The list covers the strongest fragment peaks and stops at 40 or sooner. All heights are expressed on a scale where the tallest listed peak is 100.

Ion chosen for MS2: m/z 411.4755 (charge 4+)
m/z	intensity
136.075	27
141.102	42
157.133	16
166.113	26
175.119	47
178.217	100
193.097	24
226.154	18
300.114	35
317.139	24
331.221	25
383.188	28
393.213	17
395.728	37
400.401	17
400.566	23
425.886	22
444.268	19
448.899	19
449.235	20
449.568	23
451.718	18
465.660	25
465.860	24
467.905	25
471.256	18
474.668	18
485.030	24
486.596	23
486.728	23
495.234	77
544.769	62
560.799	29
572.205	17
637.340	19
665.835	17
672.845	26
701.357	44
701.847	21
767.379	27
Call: KLAK[+114.0429]VSHMTSDRR, strong; or K[+114.0429]LAKVSHMTSDRR, very weak
Precursor error: -0.3 ppm
Bond coverage: 8 of 12
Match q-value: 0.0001
Precursor neutral mass: 1641.873 Da
Order not fixed by the main ion series: K1-L2, M8-D11
Matched peaks for the first candidate: 166.113 is y2^2, 175.119 is y1, 331.221 is y2, 383.188 is y6^2, 451.718 is y7^2, 467.905 is y11^3, 495.234 is y8^2, 544.769 is y9^2, 665.835 is y10^2, 701.357 is y11^2

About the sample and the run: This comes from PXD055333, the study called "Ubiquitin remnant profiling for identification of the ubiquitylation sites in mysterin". The biological material was derived from Homo sapiens. Experimental condition: strain: HEK293T; material: cells; genotype: mysterin RING finger and RZ finger mutant (H4014N/H4509A) overexpression; extract: K-ε-GG ubiquitin remnant peptide enrichment. The proteins had been digested by trypsin. For these measurements the instrument was Orbitrap Fusion Lumos and fragmentation was done by HCD.